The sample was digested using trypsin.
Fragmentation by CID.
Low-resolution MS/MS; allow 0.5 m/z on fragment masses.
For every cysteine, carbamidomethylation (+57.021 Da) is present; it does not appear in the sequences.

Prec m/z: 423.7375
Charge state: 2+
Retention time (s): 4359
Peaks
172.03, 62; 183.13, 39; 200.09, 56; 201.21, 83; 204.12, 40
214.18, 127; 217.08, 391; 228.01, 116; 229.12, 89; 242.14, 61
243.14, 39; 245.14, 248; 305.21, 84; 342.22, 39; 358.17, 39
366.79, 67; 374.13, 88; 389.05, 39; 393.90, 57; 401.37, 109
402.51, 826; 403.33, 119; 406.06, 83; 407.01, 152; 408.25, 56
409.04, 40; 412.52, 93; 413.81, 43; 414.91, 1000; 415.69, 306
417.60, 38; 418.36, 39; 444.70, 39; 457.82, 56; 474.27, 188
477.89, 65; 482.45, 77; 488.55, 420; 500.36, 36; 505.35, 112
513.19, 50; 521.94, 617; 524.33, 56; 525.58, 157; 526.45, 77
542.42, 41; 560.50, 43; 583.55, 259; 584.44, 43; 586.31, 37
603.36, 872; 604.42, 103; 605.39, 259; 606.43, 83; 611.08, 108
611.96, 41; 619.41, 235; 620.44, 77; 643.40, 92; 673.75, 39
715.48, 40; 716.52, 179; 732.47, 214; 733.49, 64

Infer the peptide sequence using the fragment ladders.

The precursor appears at m/z 423.7375 with charge 2+; its neutral mass is 845.460 Da.

Take water plus a proton (19.018) as the start and read the y series from the C-terminus:
y2 204.12: +185.10 = possibly A + N, or G + K/Q
y3 305.21: +101.09 = T
y4 418.36: +113.15 = L/I
y5 505.35: +86.99 = S
y6 619.41: +114.06 = N
y7 732.47: +113.06 = L/I
What is left from the last y ion to MH+: 114.00 = perhaps N, or G + G

Here is the b series, read from the N-terminus and starting from a proton (1.007):
b(n) 342.22: +341.21 = residues left unassigned
b(n) 542.42: +200.20 = possibly A + E, or L/I + S, or T + V
b(n) 643.40: +100.98 = T
What is left from the last b ion to MH+ less water: 185.06 = possibly A + N, or G + K/Q

So far the sequence reads <114.00>LNSLT<185.10>, with masses in place of the unread parts. Leu and Ile weigh the same, so both are written L.

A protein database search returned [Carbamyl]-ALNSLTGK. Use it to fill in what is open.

114.00: [Carbamyl]-A, 114.043 by calculation
185.10: GK, 185.116 by calculation
Total: 845.461 Da calculated, 845.460 Da from the precursor.

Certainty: very likely
Fragment assignments:
* 204.12 = y2
* 305.21 = y3
* 418.36 = y4
* 505.35 = y5
* 619.41 = y6
* 732.47 = y7
* 366.79 = y7 2+
* 342.22 = b3
* 542.42 = b5
* 643.40 = b6
* 715.48 = y7-NH3
* 524.33 = b5-H2O
* 200.09 = a2
* 414.91 = p-H2O 2+
* 620.44 = y6 iso1
* 733.49 = y7 iso1